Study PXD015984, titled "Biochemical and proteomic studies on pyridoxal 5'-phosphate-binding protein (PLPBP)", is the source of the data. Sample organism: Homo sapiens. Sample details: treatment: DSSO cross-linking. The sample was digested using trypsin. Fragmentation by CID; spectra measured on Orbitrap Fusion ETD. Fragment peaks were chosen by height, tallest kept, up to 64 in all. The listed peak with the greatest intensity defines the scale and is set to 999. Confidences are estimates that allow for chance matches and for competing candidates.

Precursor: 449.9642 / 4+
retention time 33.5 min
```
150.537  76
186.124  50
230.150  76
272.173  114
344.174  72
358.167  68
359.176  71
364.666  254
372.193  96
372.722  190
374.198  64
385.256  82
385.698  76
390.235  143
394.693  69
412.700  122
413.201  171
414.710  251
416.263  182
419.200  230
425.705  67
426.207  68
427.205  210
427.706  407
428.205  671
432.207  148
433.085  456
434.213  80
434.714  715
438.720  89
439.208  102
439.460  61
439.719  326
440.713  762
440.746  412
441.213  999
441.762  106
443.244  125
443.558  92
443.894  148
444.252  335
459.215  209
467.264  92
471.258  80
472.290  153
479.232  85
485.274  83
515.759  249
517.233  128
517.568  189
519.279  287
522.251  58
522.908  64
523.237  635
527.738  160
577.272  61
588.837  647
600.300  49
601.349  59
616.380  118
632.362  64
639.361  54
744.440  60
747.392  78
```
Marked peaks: -
Assignment: no confident match